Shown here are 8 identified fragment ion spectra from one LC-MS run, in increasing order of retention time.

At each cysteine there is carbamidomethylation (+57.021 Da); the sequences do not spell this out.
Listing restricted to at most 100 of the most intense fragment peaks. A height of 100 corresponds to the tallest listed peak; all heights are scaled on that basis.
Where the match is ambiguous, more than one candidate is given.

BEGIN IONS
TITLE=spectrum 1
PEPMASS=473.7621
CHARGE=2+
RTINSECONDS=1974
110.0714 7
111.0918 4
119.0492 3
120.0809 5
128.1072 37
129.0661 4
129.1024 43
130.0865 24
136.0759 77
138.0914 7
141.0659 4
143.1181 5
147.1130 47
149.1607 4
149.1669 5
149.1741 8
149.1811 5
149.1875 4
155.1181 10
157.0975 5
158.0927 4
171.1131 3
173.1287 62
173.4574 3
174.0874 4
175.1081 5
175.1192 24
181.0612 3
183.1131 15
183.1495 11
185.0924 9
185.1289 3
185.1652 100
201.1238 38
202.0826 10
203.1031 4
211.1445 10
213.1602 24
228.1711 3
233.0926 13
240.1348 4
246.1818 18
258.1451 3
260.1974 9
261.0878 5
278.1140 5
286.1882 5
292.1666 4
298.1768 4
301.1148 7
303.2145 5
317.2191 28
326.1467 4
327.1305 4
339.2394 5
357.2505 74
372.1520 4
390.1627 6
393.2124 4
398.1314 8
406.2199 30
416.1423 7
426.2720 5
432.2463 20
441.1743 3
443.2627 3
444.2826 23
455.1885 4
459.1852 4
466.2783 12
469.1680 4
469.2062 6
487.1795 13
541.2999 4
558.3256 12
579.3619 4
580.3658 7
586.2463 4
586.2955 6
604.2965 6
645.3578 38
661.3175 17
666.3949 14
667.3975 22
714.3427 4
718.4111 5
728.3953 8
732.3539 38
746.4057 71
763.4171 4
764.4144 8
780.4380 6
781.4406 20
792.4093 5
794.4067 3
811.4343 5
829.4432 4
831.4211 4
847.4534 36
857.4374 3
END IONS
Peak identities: 129.10 (y1-H2O), 130.09 (y1-NH3), 147.11 (y1), 173.13 (a2), 183.11 (b2-H2O), 201.12 (b2), 260.20 (y2), 298.18 (internal SPL), 339.24 (y3-H2O), 357.25 (y3), 390.16 (internal TSNS), 426.27 (y4-H2O), 444.28 (y4), 541.30 (y5-NH3), 558.33 (y5), 645.36 (y6), 728.40 (y7-H2O), 746.41 (y7), 829.44 (y8-H2O), 847.45 (y8)
Suggested sequence: VTTSNSPLK (very high, 99%)
Intensity explained: 39% | Cleavages seen: 8 of 8 | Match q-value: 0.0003 | Protein's organism: Fusobacterium nucleatum | Order not shown by the fragments: none
Another precursor seems to contribute: YNSLYKR (2+, m/z 472.25): 175.12 (y1), 278.11 (b2), 303.21 (y2), 466.28 (y3), 579.36 (y4), 666.39 (y5), 780.44 (y6)

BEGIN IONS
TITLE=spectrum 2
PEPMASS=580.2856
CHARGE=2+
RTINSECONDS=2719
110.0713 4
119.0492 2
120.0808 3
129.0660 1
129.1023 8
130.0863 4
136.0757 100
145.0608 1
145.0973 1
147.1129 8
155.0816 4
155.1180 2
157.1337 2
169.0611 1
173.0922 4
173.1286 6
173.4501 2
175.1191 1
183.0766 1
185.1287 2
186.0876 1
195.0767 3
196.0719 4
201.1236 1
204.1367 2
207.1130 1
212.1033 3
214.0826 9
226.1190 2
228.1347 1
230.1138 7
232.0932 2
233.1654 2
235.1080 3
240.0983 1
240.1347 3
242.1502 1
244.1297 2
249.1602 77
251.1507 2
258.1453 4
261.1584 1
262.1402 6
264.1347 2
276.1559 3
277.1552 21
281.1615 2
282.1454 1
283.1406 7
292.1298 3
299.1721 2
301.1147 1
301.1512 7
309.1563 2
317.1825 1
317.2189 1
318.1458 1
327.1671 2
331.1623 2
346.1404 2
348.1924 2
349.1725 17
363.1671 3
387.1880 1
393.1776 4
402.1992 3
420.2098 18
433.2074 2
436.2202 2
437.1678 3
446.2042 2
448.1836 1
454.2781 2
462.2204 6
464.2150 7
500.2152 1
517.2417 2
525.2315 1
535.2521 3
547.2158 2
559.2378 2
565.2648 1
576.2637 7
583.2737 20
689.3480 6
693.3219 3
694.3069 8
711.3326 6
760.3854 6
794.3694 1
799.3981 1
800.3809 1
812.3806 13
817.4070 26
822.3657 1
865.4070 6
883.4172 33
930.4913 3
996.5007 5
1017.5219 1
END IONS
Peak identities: 129.10 (y1-H2O), 130.09 (y1-NH3), 136.08 (Imm-Y), 145.10 (internal AT-CO), 147.11 (y1), 155.08 (internal AT-H2O), 157.13 (internal LA-CO), 173.09 (internal AT), 185.13 (internal LA), 207.11 (internal YA-CO), 212.10 (internal TQ-H2O), 230.11 (internal TQ), 235.11 (internal YA), 244.13 (y2-H2O), 249.16 (a2), 262.14 (y2), 264.13 (internal QY-CO), 277.16 (b2), 283.14 (internal ATQ-H2O), 292.13 (internal QY), 301.15 (internal ATQ), 331.16 (y3-H2O), 348.19 (b3), 349.17 (y3), 363.17 (internal QYA), 393.18 (internal TQY), 402.20 (y4-H2O), 420.21 (y4), 433.21 (y8-H2O++), 437.17 (internal YASD), 464.22 (internal ATQY), 565.26 (y5-H2O), 583.27 (y5), 693.32 (y6-H2O), 694.31 (y6-NH3), 711.33 (y6), 794.37 (b7-NH3), 812.38 (y7), 865.41 (y8-H2O), 883.42 (y8), 996.50 (y9)
Suggested sequence: YLATQYASDK (very high, 99%)
Intensity explained: 73% | Cleavages seen: 9 of 9 | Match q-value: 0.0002 | Protein's organism: Fusobacterium nucleatum | Order not shown by the fragments: none

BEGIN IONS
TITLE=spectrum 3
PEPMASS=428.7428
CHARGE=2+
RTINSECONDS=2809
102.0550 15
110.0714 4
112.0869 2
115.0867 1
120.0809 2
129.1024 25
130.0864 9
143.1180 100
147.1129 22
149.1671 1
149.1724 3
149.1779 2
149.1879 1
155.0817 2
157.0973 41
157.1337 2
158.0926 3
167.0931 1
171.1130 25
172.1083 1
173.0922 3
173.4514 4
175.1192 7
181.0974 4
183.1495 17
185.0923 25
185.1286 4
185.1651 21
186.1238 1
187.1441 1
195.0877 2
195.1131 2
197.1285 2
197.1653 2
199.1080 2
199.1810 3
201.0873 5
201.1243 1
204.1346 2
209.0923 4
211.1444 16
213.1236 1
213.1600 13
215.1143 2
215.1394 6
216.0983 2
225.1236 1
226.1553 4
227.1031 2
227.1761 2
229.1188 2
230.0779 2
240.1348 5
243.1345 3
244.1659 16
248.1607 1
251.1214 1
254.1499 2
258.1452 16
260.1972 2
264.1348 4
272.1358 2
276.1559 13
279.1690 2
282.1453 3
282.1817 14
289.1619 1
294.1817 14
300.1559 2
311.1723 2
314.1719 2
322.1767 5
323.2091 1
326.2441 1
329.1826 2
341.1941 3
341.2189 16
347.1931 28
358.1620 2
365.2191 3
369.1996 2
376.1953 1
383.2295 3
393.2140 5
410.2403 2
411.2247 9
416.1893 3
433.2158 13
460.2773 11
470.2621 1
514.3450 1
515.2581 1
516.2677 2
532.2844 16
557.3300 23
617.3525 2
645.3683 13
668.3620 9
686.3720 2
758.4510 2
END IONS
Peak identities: 102.06 (Imm-E), 129.10 (y1-H2O), 130.09 (y1-NH3), 143.12 (a2), 147.11 (y1), 171.11 (b2), 258.15 (y2-H2O), 276.16 (y2), 279.17 (y5++), 282.15 (b3-H2O), 282.18 (internal PLA), 300.16 (b3), 314.17 (internal LAE), 329.18 (y3-H2O), 347.19 (y3), 411.22 (internal EPLA), 460.28 (y4), 557.33 (y5), 668.36 (y6-H2O), 686.37 (y6)
Suggested sequence: GLEPLAEK (very high, 99%)
Intensity explained: 47% | Cleavages seen: 6 of 7 | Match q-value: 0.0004 | Protein's organism: Fusobacterium nucleatum | Order not shown by the fragments: G1-L2

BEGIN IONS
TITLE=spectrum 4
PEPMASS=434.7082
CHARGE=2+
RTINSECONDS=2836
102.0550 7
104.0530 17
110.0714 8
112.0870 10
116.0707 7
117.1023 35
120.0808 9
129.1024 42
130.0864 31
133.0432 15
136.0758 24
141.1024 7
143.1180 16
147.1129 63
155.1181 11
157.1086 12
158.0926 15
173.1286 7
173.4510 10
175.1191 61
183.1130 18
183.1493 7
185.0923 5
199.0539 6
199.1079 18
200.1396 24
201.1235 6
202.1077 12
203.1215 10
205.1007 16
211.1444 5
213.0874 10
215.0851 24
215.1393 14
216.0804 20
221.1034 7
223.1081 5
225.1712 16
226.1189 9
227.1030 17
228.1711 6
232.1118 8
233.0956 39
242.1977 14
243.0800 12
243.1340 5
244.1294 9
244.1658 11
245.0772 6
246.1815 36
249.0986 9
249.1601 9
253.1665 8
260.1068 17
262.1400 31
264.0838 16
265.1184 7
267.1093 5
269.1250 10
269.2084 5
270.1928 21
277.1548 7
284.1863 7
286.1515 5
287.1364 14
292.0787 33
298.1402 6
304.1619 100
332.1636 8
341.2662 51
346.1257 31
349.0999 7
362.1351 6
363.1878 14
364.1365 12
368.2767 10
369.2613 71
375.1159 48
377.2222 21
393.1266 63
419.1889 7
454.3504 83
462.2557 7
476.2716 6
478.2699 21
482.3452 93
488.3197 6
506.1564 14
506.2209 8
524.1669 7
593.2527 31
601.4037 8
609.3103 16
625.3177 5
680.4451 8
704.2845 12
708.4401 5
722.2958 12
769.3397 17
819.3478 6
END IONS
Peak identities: 104.05 (Imm-M), 129.10 (y1-H2O), 130.09 (y1-NH3), 133.04 (Imm-C(cam)), 147.11 (y1), 228.17 (y2-H2O), 232.11 (a2), 246.18 (y2), 260.11 (b2), 377.22 (y3), 478.27 (y4), 609.31 (y5), 769.34 (y6)
Suggested sequence: VCMTMVK (high, 90%)
Intensity explained: 17% | Cleavages seen: 6 of 6 | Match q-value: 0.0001 | Protein's organism: Fusobacterium nucleatum | Order not shown by the fragments: none
Another precursor seems to contribute: RIVLPESSDER (3+, m/z 434.23): 175.12 (y1), 270.19 (b2), 304.16 (y2), 369.26 (b3), 419.19 (y3), 482.35 (b4), 506.22 (y4), 593.25 (y5), 708.44 (b6), 722.30 (y6), 819.35 (y7)

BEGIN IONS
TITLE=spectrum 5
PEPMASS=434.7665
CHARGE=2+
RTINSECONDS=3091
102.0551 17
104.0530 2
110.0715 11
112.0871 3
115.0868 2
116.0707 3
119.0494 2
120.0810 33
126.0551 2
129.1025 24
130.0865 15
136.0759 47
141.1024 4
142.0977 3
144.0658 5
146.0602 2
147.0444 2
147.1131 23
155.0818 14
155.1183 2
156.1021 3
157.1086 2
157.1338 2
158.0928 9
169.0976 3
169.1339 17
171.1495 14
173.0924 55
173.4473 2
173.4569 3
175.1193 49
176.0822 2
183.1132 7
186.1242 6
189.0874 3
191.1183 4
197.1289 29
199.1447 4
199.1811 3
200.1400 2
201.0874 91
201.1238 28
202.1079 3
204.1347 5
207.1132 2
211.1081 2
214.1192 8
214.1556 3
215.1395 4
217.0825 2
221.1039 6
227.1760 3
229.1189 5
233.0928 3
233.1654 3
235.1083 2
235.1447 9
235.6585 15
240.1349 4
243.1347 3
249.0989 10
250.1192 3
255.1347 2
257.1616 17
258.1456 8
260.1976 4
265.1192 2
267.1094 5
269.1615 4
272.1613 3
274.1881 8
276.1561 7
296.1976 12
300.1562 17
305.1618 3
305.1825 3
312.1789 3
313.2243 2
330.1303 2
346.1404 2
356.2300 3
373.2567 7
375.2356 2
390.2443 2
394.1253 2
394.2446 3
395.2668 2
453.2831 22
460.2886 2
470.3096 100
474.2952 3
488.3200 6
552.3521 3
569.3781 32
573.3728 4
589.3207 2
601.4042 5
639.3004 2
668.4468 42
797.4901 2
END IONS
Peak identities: 102.06 (Imm-E), 112.09 (Imm-R-NH3), 157.11 (y1-H2O), 158.09 (y1-NH3), 169.13 (internal VP-CO), 171.15 (internal VV-CO), 173.09 (a2), 175.12 (y1), 197.13 (internal VP), 199.14 (internal VV), 201.09 (b2), 201.12 (internal EV-CO), 211.11 (internal EV-H2O), 229.12 (internal EV), 235.66 (y4++), 257.16 (y2-NH3), 272.16 (a3), 274.19 (y2), 296.20 (internal VVP), 300.16 (b3), 356.23 (y3-NH3), 373.26 (y3), 390.24 (y7-H2O++), 395.27 (internal VVPV), 453.28 (y4-NH3), 470.31 (y4), 552.35 (y5-NH3), 569.38 (y5), 668.45 (y6), 797.49 (y7)
Suggested sequence: AEVVPVVR (very high, 99%)
Intensity explained: 61% | Cleavages seen: 7 of 7 | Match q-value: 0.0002 | Protein's organism: Fusobacterium nucleatum | Order not shown by the fragments: none

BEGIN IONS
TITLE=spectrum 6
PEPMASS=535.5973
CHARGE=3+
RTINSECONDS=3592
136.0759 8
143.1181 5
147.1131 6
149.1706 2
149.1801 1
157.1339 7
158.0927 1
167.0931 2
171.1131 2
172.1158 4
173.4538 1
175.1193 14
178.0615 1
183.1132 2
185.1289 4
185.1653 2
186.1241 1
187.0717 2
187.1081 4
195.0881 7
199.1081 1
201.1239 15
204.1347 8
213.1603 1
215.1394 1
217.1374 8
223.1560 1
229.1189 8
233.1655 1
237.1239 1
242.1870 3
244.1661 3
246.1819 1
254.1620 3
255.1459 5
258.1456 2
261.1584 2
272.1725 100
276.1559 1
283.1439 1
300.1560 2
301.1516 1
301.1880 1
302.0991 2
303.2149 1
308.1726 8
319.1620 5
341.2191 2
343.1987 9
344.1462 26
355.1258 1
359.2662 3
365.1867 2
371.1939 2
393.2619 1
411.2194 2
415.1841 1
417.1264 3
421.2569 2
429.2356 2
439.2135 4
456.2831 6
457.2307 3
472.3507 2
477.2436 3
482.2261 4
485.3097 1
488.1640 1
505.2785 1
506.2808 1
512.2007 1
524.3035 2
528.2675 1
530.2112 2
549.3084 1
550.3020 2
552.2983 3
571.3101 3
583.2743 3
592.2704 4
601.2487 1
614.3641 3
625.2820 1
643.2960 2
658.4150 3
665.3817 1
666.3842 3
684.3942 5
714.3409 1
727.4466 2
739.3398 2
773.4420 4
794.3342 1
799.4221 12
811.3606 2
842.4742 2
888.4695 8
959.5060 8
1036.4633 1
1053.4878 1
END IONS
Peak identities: 136.08 (Imm-Y), 147.11 (y1), 186.12 (y2-H2O), 187.11 (y2-NH3), 204.13 (y2), 217.14 (a2), 301.15 (y3-H2O), 319.16 (y3), 411.22 (a4), 439.21 (b4), 482.23 (y4), 524.30 (a5), 552.30 (b5), 583.27 (y5), 665.38 (b6), 794.33 (y7-NH3), 811.36 (y7), 1036.46 (y9-NH3), 1053.49 (y9)
Suggested sequence: MIGHILENNTYDGK (high, 90%)
Intensity explained: 15% | Cleavages seen: 9 of 13 | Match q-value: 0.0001 | Protein's organism: Fusobacterium nucleatum | Order not shown by the fragments: M1-H4

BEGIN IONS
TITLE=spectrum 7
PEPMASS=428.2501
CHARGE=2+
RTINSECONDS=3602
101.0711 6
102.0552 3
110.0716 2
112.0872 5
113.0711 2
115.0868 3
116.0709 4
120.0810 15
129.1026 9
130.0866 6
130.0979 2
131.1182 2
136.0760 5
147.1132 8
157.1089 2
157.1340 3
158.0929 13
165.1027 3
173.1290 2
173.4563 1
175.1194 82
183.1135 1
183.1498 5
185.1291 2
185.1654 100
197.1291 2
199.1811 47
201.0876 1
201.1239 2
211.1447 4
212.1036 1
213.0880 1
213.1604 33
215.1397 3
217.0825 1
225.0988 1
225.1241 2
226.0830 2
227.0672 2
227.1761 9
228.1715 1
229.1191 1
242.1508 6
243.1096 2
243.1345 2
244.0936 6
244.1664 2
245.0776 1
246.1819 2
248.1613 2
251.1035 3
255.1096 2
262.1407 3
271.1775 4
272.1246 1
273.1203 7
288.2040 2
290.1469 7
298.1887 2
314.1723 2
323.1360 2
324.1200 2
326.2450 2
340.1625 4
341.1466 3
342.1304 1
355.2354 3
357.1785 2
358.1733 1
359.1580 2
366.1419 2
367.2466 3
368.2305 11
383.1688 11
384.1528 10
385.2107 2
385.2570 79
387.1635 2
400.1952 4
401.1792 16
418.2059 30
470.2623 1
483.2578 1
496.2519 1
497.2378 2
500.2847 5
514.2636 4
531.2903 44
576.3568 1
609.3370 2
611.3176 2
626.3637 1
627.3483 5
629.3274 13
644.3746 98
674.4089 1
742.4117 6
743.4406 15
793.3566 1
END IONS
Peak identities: 102.06 (Imm-E), 112.09 (Imm-R-NH3), 157.11 (y1-H2O), 158.09 (y1-NH3), 175.12 (y1), 199.18 (a2), 227.18 (b2), 271.18 (y2-NH3), 288.20 (y2), 324.12 (internal EDP-H2O), 342.13 (internal EDP), 367.25 (y3-H2O), 368.23 (y3-NH3), 385.26 (y3), 483.26 (y4-NH3), 500.28 (y4), 611.32 (y5-H2O), 629.33 (y5), 742.41 (y6)
Suggested sequence: IIEDPLR (very high, 99%)
Intensity explained: 34% | Cleavages seen: 6 of 6 | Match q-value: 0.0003 | Protein's organism: Fusobacterium nucleatum | Order not shown by the fragments: none

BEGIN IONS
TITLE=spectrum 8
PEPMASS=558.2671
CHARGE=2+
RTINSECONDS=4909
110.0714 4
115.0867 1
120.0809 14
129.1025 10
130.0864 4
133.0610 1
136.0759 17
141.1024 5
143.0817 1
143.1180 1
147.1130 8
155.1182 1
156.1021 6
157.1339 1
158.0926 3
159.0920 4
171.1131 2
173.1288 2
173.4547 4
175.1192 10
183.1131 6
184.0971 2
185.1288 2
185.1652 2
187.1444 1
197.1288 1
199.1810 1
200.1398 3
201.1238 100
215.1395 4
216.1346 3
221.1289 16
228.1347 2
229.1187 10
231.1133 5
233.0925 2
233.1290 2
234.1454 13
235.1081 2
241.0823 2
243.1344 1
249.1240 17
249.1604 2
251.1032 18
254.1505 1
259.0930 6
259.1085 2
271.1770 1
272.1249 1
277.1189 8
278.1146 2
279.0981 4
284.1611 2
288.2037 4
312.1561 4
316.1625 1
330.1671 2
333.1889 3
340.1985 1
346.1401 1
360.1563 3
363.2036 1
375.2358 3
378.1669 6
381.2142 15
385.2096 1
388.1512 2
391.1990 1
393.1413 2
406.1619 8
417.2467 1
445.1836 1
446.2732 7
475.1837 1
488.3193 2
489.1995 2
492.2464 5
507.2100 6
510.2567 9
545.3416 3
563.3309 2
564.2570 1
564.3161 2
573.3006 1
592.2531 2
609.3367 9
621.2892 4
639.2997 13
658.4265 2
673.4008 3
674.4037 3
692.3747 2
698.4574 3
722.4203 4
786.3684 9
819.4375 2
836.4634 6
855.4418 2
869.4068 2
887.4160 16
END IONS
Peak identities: 120.08 (Imm-F), 129.10 (y1-H2O), 130.09 (y1-NH3), 147.11 (y1), 187.14 (internal IT-CO), 197.13 (internal IT-H2O), 201.12 (a2), 215.14 (internal IT), 216.13 (y2-H2O), 221.13 (internal TF-CO), 229.12 (b2), 231.11 (internal TF-H2O), 234.15 (y2), 235.11 (internal FS), 241.08 (internal EE-H2O), 249.12 (internal TF), 259.09 (internal EE), 259.11 (internal FE-H2O), 277.12 (internal FE), 312.16 (b3-H2O), 330.17 (b3), 360.16 (internal TFE-H2O), 363.20 (y3-H2O), 378.17 (internal TFE), 381.21 (y3), 388.15 (internal FEE-H2O), 406.16 (internal FEE), 492.25 (y4-H2O), 507.21 (internal TFEE), 510.26 (y4), 621.29 (y5-H2O), 639.30 (y5), 786.37 (y6), 869.41 (y7-H2O), 887.42 (y7)
Suggested sequence: DITFEEFSK (very high, 99%)
Intensity explained: 62% | Cleavages seen: 7 of 8 | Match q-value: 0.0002 | Protein's organism: Fusobacterium nucleatum | Order not shown by the fragments: D1-I2

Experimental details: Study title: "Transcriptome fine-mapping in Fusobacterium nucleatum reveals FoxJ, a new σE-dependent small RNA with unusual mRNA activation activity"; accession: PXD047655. The sample comes from Fusobacterium nucleatum subsp. nucleatum ATCC 23726. The sample: strain: ATCC 23726; material: cells; genome: NZ_CP028109.1. Proteins were digested with trypsin. The mass spectrometer used was Orbitrap Fusion, with HCD as the fragmentation method.